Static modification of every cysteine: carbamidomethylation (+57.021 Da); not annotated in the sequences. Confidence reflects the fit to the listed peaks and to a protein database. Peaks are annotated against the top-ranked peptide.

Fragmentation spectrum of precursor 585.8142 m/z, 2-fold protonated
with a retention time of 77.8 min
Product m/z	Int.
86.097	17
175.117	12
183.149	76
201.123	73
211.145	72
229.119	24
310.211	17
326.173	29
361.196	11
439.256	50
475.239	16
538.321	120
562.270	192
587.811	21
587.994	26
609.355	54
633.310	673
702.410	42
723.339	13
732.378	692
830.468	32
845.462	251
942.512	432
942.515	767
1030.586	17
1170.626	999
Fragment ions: 86.097 (L/I immonium) | 175.117 (y(1)) | 183.149 (internal LP-CO) | 201.123 (a(2)) | 211.145 (internal LP) | 229.119 (b(2)) | 310.211 (internal PLV) | 326.173 (b(3)) | 361.196 (y(2)) | 439.256 (b(4)) | 475.239 (y(3)) | 538.321 (b(5)) | 562.270 (y(4)) | 609.355 (b(6)) | 633.310 (y(5)) | 732.378 (y(6)) | 845.462 (y(7)) | 942.515 (y(8)) | 1170.626 (precursor)
Peptide call: DLPLVASNWR, 99%
Mods: none
Formula: C53H83N15O15
Precursor mass error: -4.7 ppm
Intensity explained: 88%
Residues whose order the peaks leave open: D1-L2

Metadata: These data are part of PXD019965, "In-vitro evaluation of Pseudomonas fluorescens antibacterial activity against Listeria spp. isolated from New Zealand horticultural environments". Biological source: Pseudomonas fluorescens. Proteolytic enzyme: trypsin. MS/MS acquired on TripleTOF 6600.